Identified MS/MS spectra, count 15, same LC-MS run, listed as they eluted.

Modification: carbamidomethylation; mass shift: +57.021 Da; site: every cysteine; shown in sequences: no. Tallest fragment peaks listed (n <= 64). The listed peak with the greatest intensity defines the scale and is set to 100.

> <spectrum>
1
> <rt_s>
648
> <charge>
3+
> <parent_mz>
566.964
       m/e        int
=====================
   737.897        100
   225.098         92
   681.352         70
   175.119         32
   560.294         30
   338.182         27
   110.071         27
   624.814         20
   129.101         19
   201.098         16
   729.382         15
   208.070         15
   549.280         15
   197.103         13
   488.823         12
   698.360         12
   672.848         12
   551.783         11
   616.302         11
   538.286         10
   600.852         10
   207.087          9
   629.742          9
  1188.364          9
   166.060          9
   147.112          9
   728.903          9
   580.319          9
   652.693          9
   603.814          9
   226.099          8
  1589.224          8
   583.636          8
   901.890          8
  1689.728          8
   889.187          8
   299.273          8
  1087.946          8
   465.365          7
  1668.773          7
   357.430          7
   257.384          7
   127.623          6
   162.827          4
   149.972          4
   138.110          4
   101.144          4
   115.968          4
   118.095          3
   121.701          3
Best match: SHLIEHQRVHTGER
Estimated confidence: probable
Backbone bonds with an ion: 6 of 13
Neutral mass: 1697.870 Da
Peak labels:
110.071 imm. H
175.119 y1
197.103 a2
207.087 b2-H2O
225.098 b2
338.182 b3
551.783 y9-NH3²⁺
560.294 y9²⁺
616.302 y10-NH3²⁺
624.814 y10²⁺
672.848 y11-NH3²⁺
681.352 y11²⁺
698.360 y6
728.903 y12-H2O²⁺
729.382 y12-NH3²⁺
737.897 y12²⁺

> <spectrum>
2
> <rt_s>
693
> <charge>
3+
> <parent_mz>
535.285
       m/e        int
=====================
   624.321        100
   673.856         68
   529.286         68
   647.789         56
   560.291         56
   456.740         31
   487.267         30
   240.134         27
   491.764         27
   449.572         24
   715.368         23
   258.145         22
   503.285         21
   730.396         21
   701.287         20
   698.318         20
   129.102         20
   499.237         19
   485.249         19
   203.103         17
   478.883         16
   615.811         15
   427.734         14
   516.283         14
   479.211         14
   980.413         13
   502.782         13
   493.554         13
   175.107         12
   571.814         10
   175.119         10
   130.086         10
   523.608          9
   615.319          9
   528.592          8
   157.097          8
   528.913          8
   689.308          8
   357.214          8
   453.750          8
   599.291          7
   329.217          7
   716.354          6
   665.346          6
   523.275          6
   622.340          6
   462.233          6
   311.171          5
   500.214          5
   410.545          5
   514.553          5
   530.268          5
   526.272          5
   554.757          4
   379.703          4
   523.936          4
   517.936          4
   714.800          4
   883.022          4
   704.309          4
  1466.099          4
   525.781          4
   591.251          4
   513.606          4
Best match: GSLVQHQRVHTGER
Estimated confidence: confident
Backbone bonds with an ion: 10 of 13
Neutral mass: 1602.833 Da
Peak labels:
175.119 y1
240.134 b3-H2O
258.145 b3
329.217 a4
357.214 b4
427.734 y7²⁺
449.572 y11³⁺
453.750 b8²⁺
462.233 y4
487.267 y12³⁺
491.764 y8²⁺
503.285 b9²⁺
529.286 precursor-H2O³⁺
560.291 y9²⁺
571.814 b10²⁺
599.291 y5
615.319 y10-H2O²⁺
615.811 y10-NH3²⁺
624.321 y10²⁺
665.346 y11-NH3²⁺
673.856 y11²⁺
715.368 b13²⁺
730.396 y12²⁺

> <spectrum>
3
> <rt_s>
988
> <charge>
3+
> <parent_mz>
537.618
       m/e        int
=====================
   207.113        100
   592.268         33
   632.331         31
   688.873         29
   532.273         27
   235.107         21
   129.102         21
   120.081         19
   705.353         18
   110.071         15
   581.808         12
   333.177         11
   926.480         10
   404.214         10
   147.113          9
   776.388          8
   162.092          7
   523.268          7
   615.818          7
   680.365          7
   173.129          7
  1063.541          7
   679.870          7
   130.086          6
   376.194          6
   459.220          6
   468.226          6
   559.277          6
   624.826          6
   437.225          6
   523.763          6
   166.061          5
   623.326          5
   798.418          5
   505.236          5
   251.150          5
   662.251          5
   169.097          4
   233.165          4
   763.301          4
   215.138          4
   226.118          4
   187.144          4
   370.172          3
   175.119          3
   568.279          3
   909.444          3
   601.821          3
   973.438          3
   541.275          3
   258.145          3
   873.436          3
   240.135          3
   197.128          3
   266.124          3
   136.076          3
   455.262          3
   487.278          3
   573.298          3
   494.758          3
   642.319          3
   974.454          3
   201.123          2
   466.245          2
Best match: SFLTVHQRTHAGEK
Estimated confidence: confident
Backbone bonds with an ion: 11 of 13
Neutral mass: 1609.832 Da
Peak labels:
110.071 imm. H
120.081 imm. F
129.102 y1-H2O
130.086 y1-NH3
147.113 y1
173.129 int. TV-CO
187.144 int. LT-CO
197.128 int. LT-H2O
201.123 int. TV
207.113 a2
215.138 int. LT
235.107 b2
258.145 y2-H2O
266.124 int. HQ
333.177 y3
404.214 y4
523.763 y9-NH3²⁺
532.273 y9²⁺
541.275 y5
573.298 y10-NH3²⁺
581.808 y10²⁺
623.326 y11-H2O²⁺
632.331 y11²⁺
642.319 y6
679.870 y12-H2O²⁺
680.365 y12-NH3²⁺
688.873 y12²⁺
798.418 y7
926.480 y8
1063.541 y9

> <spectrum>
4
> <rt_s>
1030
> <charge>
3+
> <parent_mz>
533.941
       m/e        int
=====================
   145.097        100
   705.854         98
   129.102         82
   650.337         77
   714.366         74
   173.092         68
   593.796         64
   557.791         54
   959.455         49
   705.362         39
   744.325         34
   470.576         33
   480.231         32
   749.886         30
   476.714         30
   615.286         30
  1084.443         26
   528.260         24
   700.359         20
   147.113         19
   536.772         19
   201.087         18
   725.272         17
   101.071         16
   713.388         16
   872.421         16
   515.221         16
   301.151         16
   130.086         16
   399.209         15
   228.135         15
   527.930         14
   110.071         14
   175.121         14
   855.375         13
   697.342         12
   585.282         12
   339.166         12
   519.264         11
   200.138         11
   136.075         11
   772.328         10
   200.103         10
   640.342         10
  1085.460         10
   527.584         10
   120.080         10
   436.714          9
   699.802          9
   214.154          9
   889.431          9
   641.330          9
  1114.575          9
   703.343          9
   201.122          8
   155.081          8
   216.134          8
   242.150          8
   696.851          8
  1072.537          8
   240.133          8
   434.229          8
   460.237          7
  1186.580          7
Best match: TAQLNISKESESHR
Estimated confidence: confident
Backbone bonds with an ion: 11 of 13
Neutral mass: 1598.801 Da
Peak labels:
101.071 imm. Q
110.071 imm. H
145.097 a2
155.081 b2-H2O
173.092 b2
175.121 y1
200.103 int. AQ
200.138 int. LN-CO
201.122 int. IS
214.154 int. QL-CO
216.134 int. SK
228.135 int. LN
242.150 int. QL
301.151 b3
399.209 y3
436.714 y7²⁺
480.231 y8²⁺
536.772 y9²⁺
585.282 y10-NH3²⁺
593.796 y10²⁺
615.286 y5
641.330 y11-H2O²⁺
650.337 y11²⁺
705.362 y12-H2O²⁺
705.854 y12-NH3²⁺
714.366 y12²⁺
744.325 y6
749.886 y13²⁺
872.421 y7
959.455 y8
1072.537 y9
1186.580 y10

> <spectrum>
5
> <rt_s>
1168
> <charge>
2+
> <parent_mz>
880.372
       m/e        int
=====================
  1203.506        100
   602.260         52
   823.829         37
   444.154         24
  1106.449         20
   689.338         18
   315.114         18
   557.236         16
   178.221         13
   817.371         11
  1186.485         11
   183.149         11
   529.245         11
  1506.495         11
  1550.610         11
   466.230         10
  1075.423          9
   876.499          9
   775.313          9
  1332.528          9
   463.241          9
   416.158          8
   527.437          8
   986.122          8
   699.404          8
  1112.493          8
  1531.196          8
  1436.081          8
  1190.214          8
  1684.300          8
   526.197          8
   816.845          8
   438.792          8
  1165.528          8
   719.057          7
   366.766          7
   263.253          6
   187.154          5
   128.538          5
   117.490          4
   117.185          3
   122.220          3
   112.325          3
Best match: LPGCEPPCCPECRK
Estimated confidence: confident
Backbone bonds with an ion: 7 of 13
Neutral mass: 1758.729 Da
Peak labels:
183.149 a2
315.114 int. PGC
444.154 int. PGCE
463.241 y3
529.245 a5
557.236 b5
602.260 y9²⁺
689.338 y5
775.313 y12²⁺
823.829 y13²⁺
1106.449 y8
1186.485 y9-NH3
1203.506 y9
1332.528 y10

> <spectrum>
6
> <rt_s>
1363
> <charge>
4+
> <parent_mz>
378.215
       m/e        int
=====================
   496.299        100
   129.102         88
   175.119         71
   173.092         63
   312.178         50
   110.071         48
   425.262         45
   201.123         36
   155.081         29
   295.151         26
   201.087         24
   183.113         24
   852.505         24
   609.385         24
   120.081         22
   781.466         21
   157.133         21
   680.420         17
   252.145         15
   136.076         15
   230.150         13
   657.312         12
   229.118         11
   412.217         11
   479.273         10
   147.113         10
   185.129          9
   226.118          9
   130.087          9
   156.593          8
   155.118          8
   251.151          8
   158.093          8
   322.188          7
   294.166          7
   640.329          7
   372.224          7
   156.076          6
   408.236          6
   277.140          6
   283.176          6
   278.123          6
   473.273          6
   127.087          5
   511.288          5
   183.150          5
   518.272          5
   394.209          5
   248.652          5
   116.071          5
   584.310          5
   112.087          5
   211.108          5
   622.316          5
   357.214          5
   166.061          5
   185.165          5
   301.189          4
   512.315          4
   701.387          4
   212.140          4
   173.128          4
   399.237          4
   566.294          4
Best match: AEVETKATAIAIHR
Estimated confidence: confident
Backbone bonds with an ion: 9 of 13
Neutral mass: 1508.831 Da
Peak labels:
110.071 imm. H
112.087 imm. R-NH3
156.593 y2²⁺
157.133 int. AI-CO
158.093 y1-NH3
173.092 a2
175.119 y1
185.129 int. AI
201.087 b2
201.123 int. EV-CO
211.108 int. EV-H2O
212.140 int. TK-H2O
229.118 int. EV
230.150 int. TK
248.652 y4²⁺
251.151 int. IH
283.176 int. TKA-H2O
294.166 y2-H2O
295.151 y2-NH3
301.189 int. TKA
312.178 y2
322.188 int. AIH
357.214 int. ATAI
372.224 int. KATA
408.236 y3-NH3
425.262 y3
479.273 y4-NH3
496.299 y4
609.385 y5
640.329 b6-H2O
680.420 y6
781.466 y7
852.505 y8

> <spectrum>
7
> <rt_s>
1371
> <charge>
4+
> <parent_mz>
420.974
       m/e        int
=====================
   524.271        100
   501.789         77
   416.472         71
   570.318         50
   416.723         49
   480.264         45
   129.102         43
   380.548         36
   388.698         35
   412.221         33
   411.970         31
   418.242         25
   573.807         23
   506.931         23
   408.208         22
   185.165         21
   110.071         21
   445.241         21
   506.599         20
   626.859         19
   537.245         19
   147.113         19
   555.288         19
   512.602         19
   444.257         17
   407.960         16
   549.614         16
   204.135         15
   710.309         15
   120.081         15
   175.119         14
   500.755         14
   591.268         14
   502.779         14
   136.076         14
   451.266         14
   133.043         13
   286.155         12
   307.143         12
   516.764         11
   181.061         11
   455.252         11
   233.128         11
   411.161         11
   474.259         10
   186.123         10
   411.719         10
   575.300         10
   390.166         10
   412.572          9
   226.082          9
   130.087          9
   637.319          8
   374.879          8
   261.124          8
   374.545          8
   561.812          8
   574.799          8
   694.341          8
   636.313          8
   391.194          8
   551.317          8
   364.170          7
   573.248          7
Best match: QNGEIHTLRQISER
Estimated confidence: confident
Backbone bonds with an ion: 7 of 13
Neutral mass: 1679.867 Da
Peak labels:
110.071 imm. H
175.119 y1
226.082 b2-NH3
380.548 y9³⁺
391.194 y3
411.161 b4-H2O
416.472 precursor-H2O⁴⁺
416.723 precursor-NH3⁴⁺
418.242 y10³⁺
451.266 y7²⁺
480.264 y12³⁺
501.789 y8²⁺
516.764 b9-NH3²⁺
570.318 y9²⁺
626.859 y10²⁺

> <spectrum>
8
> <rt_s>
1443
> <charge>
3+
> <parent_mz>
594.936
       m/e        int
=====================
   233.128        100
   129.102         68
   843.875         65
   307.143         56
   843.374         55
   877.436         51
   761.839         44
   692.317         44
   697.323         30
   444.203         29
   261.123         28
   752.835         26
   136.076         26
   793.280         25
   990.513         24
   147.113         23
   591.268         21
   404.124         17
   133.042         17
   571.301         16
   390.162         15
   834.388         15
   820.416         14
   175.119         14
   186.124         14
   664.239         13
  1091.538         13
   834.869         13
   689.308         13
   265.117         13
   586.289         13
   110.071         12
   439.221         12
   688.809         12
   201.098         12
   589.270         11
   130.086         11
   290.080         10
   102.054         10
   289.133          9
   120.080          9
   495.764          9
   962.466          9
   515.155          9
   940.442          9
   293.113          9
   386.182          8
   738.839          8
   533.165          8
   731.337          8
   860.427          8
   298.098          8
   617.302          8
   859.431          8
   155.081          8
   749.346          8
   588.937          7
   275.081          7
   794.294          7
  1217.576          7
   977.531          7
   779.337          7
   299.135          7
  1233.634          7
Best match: PYECNELGKTFHCK
Estimated confidence: confident
Backbone bonds with an ion: 13 of 13
Neutral mass: 1781.786 Da
Peak labels:
102.054 imm. E
110.071 imm. H
120.080 imm. F
129.102 y1-H2O
130.086 y1-NH3
133.042 imm. C(cam)
136.076 imm. Y
147.113 y1
186.124 int. GK
233.128 a2
261.123 b2
265.117 int. YE-CO
275.081 int. CN
289.133 y2-H2O
290.080 int. EC
293.113 int. YE
298.098 int. HC
307.143 y2
386.182 int. TFH
390.162 b3
404.124 int. ECN
439.221 y7²⁺
444.203 y3
495.764 y8²⁺
533.165 int. ECNE
588.937 precursor-H2O³⁺
589.270 precursor-NH3³⁺
591.268 y4
617.302 y10²⁺
664.239 b5
688.809 y11-NH3²⁺
689.308 y11-NH3²⁺ iso1
692.317 y5
697.323 y11²⁺
738.839 b12²⁺
752.835 y12-H2O²⁺
761.839 y12²⁺
793.280 b6
820.416 y6
834.869 y13-NH3²⁺
843.374 y13²⁺
843.875 y13²⁺ iso1
859.431 y7-H2O
860.427 y7-H2O iso1
877.436 y7
990.513 y8

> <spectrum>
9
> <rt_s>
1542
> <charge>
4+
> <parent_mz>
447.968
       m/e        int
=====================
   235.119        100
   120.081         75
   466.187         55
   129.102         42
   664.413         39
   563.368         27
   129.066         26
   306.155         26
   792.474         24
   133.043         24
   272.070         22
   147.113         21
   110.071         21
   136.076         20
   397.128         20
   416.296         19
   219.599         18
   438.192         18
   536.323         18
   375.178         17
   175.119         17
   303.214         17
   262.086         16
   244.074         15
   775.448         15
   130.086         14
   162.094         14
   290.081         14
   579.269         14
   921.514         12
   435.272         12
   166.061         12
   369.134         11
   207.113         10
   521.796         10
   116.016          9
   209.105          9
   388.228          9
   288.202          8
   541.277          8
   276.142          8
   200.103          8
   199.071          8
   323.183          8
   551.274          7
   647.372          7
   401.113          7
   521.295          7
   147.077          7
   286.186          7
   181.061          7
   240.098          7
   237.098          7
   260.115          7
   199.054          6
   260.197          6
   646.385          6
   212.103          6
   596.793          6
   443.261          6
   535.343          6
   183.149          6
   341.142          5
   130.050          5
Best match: PHACIECEQTFLRK
Estimated confidence: confident
Backbone bonds with an ion: 12 of 13
Neutral mass: 1787.843 Da
Peak labels:
110.071 imm. H
120.081 imm. F
129.102 y1-H2O
130.086 y1-NH3
133.043 imm. C(cam)
147.113 y1
209.105 int. HA
235.119 b2
262.086 int. EC-CO
272.070 int. EC-H2O
286.186 y2-NH3
290.081 int. EC
303.214 y2
306.155 b3
369.134 int. HAC
388.228 y6-NH3²⁺
416.296 y3
438.192 a4
466.187 b4
541.277 y8²⁺
551.274 a5
563.368 y4
579.269 b5
596.793 y9-H2O²⁺
664.413 y5
775.448 y6-NH3
792.474 y6
921.514 y7

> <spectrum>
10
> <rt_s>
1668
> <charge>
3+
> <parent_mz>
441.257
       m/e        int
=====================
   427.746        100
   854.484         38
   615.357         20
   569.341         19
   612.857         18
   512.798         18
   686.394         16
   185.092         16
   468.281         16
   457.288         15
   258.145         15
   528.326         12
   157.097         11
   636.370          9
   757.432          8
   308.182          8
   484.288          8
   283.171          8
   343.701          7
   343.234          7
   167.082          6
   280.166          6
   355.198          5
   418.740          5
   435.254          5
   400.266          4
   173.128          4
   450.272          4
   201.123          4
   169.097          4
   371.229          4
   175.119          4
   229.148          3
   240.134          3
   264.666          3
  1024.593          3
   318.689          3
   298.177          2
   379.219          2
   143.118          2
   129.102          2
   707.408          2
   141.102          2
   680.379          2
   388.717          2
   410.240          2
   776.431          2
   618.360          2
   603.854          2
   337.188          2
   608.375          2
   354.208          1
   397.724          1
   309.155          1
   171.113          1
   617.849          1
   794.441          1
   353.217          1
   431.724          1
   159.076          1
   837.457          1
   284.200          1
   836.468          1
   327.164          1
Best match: PSLGLPAASAGPKR
Estimated confidence: confident
Backbone bonds with an ion: 12 of 13
Neutral mass: 1320.749 Da
Peak labels:
141.102 int. PA-CO
143.118 int. LG-CO
157.097 a2
159.076 int. AS
167.082 b2-H2O
169.097 int. PA
171.113 int. LG
173.128 int. SL-CO
175.119 y1
185.092 b2
201.123 int. SL
229.148 y4²⁺
240.134 int. PAA
258.145 int. SLG
264.666 y5²⁺
280.166 b3-H2O
298.177 b3
308.182 y6²⁺
327.164 int. PAAS
337.188 b4-H2O
343.701 y7²⁺
353.217 int. LPAA
355.198 b4
371.229 int. SLGL
379.219 y8²⁺
400.266 y3
418.740 y9-H2O²⁺
427.746 y9²⁺
435.254 precursor-H2O³⁺
450.272 b5-H2O
457.288 y4
468.281 b5
484.288 y10²⁺
512.798 y11²⁺
528.326 y5
569.341 y12²⁺
603.854 y13-H2O²⁺
608.375 a7
612.857 y13²⁺
615.357 y6
618.360 b7-H2O
636.370 b7
686.394 y7
707.408 b8
757.432 y8
776.431 b9-H2O
794.441 b9
836.468 y9-H2O
837.457 y9-NH3
854.484 y9
1024.593 y11

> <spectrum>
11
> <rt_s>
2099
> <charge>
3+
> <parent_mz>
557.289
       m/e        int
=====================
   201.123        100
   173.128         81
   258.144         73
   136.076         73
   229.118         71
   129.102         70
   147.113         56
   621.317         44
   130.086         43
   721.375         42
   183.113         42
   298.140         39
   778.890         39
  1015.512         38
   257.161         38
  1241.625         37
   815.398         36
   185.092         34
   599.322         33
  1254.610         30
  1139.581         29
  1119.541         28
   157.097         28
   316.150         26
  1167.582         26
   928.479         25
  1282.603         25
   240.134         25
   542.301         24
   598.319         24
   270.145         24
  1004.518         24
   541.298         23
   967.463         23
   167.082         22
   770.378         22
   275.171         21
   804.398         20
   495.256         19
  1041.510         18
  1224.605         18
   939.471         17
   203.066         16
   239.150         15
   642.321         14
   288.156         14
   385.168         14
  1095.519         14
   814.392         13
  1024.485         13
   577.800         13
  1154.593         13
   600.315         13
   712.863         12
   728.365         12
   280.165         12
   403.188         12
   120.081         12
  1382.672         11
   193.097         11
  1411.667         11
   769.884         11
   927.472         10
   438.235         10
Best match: IDSLSLNREFGYQK
Estimated confidence: confident
Backbone bonds with an ion: 12 of 13
Neutral mass: 1668.845 Da
Peak labels:
120.081 imm. F
129.102 y1-H2O
130.086 y1-NH3
136.076 imm. Y
147.113 y1
201.123 a2
203.066 int. DS
229.118 b2
257.161 y2-H2O
258.144 y2-NH3
275.171 y2
288.156 a3
298.140 b3-H2O
316.150 b3
438.235 y3
495.256 y4
577.800 y9²⁺
621.317 y10²⁺
642.321 y5
712.863 y12-NH3²⁺
721.375 y12²⁺
769.884 y13-H2O²⁺
770.378 y13-NH3²⁺
778.890 y13²⁺
927.472 y7
1024.485 y8-NH3
1041.510 y8
1154.593 y9
1224.605 y10-NH3
1241.625 y10

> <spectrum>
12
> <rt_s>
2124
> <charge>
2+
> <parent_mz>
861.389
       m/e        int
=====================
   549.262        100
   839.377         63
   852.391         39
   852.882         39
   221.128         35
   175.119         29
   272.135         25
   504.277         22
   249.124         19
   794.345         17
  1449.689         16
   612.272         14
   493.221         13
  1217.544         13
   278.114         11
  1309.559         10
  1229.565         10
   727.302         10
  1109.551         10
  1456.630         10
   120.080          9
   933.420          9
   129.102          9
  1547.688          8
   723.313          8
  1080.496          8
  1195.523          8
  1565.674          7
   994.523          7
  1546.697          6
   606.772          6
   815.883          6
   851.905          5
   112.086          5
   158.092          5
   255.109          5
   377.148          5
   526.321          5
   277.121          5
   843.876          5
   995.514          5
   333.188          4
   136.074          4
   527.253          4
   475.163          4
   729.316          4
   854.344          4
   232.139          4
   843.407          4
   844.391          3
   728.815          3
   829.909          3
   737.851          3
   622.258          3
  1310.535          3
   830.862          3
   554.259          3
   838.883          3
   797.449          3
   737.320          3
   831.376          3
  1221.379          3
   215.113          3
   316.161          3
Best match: TFFNDFRATECTGR
Estimated confidence: confident
Backbone bonds with an ion: 10 of 13
Neutral mass: 1720.763 Da
Peak labels:
112.086 imm. R-NH3
120.080 imm. F
158.092 y1-NH3
175.119 y1
215.113 y2-NH3
221.128 a2
232.139 y2
249.124 b2
316.161 y3-NH3
333.188 y3
377.148 int. FND
493.221 y4
549.262 y9²⁺
606.772 y10²⁺
622.258 y5
723.313 y6
728.815 y12-NH3²⁺
729.316 y12-NH3²⁺ iso1
737.320 y12²⁺
794.345 y7
852.391 precursor-H2O²⁺
852.882 precursor-NH3²⁺
933.420 y8-NH3
1080.496 y9-NH3
1195.523 y10-NH3
1229.565 b10
1309.559 y11-NH3
1456.630 y12-NH3
1547.688 b13
Likely also present: RDPQDDVYLDITDR/2 at m/z 860.91, with b2 272.135, y4 504.277, b5 612.272, b6 727.302, y8 994.523, y9 1109.551, b10 1217.544, y12 1449.689, b13 1546.697

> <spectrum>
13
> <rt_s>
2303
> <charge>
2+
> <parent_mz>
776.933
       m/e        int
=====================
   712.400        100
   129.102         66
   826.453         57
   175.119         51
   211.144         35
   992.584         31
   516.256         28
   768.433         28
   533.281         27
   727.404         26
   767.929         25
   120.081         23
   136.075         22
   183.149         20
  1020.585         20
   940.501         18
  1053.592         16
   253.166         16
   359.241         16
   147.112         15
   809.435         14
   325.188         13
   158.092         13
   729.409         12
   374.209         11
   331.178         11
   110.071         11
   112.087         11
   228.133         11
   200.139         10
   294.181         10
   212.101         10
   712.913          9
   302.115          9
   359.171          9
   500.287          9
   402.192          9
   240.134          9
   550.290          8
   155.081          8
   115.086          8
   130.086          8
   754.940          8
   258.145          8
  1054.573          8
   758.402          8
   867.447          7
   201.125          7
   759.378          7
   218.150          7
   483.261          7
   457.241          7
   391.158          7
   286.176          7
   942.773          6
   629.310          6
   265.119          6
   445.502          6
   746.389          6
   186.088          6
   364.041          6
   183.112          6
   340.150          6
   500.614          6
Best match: ETLRLNPPVPGGFR
Estimated confidence: confident
Backbone bonds with an ion: 7 of 13
Neutral mass: 1551.851 Da
Peak labels:
112.087 imm. R-NH3
120.081 imm. F
155.081 int. PG
158.092 y1-NH3
175.119 y1
200.139 int. LN-CO
212.101 int. NP
228.133 int. LN
294.181 int. PPV
325.188 int. LNP
359.171 int. PGGF
483.261 b4-NH3
500.287 b4
516.256 y5-NH3
533.281 y5
712.400 y13²⁺
727.404 b6
729.409 y7
767.929 precursor-H2O²⁺
768.433 precursor-NH3²⁺
809.435 y8-NH3
826.453 y8
940.501 y9
992.584 a9
1020.585 b9
1053.592 y10

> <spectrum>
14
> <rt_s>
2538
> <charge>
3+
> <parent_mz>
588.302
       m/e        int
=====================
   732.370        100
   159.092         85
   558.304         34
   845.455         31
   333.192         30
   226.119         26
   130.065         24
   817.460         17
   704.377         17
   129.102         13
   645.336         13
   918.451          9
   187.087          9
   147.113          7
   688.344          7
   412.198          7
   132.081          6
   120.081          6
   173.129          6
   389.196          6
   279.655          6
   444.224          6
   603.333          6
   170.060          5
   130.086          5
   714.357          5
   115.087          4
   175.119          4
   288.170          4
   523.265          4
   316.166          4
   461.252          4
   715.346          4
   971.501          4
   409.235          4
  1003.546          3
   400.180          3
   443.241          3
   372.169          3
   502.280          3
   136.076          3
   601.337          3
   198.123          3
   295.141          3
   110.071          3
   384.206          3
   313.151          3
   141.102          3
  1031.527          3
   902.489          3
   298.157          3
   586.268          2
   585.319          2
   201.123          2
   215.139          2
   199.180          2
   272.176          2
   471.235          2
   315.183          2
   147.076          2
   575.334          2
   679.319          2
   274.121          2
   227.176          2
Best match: MTRITELWSSPQWK
Estimated confidence: confident
Backbone bonds with an ion: 11 of 13
Neutral mass: 1761.884 Da
Peak labels:
129.102 y1-H2O
130.086 y1-NH3
147.113 y1
159.092 imm. W
198.123 int. PQ-CO
215.139 int. IT
226.119 int. PQ
274.121 int. WS
279.655 y4²⁺
295.141 int. SPQ-H2O
313.151 int. SPQ
315.183 y2-H2O
316.166 y2-NH3
333.192 y2
372.169 b3-NH3
389.196 b3
400.180 int. SSPQ
412.198 int. PQW
443.241 y3-H2O
444.224 y3-NH3
461.252 y3
502.280 b4
558.304 y4
575.334 a5
585.319 b5-H2O
603.333 b5
645.336 y5
704.377 a6
714.357 b6-H2O
715.346 b6-NH3
732.370 b6
817.460 a7
845.455 b7
918.451 y7
1003.546 a8
1031.527 b8

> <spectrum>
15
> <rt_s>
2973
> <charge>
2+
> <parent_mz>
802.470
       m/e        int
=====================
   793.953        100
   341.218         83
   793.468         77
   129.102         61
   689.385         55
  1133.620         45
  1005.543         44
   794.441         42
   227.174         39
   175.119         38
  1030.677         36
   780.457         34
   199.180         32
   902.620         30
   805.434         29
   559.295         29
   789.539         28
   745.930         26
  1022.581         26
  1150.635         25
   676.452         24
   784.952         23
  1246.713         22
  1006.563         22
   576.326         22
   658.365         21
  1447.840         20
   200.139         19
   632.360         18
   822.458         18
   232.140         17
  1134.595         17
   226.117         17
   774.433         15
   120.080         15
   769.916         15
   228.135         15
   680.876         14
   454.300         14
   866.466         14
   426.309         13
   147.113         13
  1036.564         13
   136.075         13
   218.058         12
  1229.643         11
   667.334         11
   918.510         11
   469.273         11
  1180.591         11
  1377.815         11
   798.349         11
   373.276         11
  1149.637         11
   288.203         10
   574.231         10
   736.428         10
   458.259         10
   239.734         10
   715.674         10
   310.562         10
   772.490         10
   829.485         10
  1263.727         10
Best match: LLNLQSLFVTSRGR
Estimated confidence: confident
Backbone bonds with an ion: 9 of 13
Neutral mass: 1602.925 Da
Peak labels:
120.080 imm. F
175.119 y1
199.180 a2
200.139 int. LN-CO
227.174 b2
228.135 int. LN
232.140 y2
341.218 b3
426.309 a4
454.300 b4
559.295 y5-NH3
576.326 y5
632.360 y11²⁺
658.365 y6-NH3
680.876 y12-NH3²⁺
689.385 y12²⁺
745.930 y13²⁺
793.468 precursor-H2O²⁺
793.953 precursor-NH3²⁺
805.434 y7-NH3
822.458 y7
918.510 y8-NH3
1005.543 y9-NH3
1022.581 y9
1133.620 y10-NH3
1150.635 y10
1263.727 y11

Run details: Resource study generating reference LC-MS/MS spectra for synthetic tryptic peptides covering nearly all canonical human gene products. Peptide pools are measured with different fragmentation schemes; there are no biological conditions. Conditions of this sample: run type: standard. Precursor fragmentation: HCD. The sample consists of synthetic peptides.